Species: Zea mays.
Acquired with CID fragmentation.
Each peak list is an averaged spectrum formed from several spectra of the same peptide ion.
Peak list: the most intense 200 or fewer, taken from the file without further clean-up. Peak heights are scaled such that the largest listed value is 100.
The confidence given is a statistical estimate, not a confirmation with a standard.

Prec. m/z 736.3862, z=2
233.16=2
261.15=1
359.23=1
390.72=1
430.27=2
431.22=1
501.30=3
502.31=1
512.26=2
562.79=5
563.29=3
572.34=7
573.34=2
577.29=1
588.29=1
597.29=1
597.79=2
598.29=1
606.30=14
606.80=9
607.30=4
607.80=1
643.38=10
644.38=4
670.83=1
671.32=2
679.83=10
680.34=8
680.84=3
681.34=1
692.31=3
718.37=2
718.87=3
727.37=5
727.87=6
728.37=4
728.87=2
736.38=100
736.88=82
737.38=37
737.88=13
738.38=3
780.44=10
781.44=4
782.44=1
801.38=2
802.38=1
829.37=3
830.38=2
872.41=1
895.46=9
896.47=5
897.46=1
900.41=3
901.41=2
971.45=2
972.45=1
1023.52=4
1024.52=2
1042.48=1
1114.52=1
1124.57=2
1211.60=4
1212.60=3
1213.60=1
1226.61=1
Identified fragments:
y3 +IAR	359.23
y4 +A	430.27
y5 +A	501.30
y6 +A	572.34
y7 +A	643.38
y8 +H	780.44
y8²⁺	390.72
y9 +D	895.46
y10 +Q	1023.52
y10²⁺	512.26
y11 +T	1124.57
y11²⁺	562.79
y12 +S	1211.60
y12²⁺	606.30
y13²⁺ +F	679.83
b2 +IF	261.15
b5 +STQ	577.29
b6 +D	692.31
b7 +H	829.37
b8 +A	900.41
b9 +A	971.45
b10 +A	1042.48
b12 +AI	1226.61
y12-H2O²⁺	597.29
y13-H2O²⁺	670.83
y13-NH3²⁺	671.32
b4-H2O	431.22
a2	233.16
a7	801.38
a8	872.41
precursor-H2O²⁺	727.37
precursor-NH3²⁺	727.87
precursor²⁺	736.38
y5+i	502.31
y11²⁺+i	563.29
y6+i	573.34
y12²⁺+i	606.80
y12²⁺+2i	607.30
y12²⁺+3i	607.80
y7+i	644.38
y13²⁺+i	680.34
y13²⁺+2i	680.84
y13²⁺+3i	681.34
precursor-NH3²⁺+i	728.37
precursor-NH3²⁺+2i	728.87
precursor²⁺+i	736.88
precursor²⁺+2i	737.38
precursor²⁺+3i	737.88
y8+i	781.44
y8+2i	782.44
a7+i	802.38
b7+i	830.38
y9+i	896.47
y9+2i	897.46
b8+i	901.41
b9+i	972.45
y10+i	1024.52
y12+i	1212.60
y12+2i	1213.60
Proposed sequence: IFSTQDHAAAAIAR
P(correct): 99%
Chemical formula: C64H102N20O20 | Backbone bonds with an ion: 12 of 13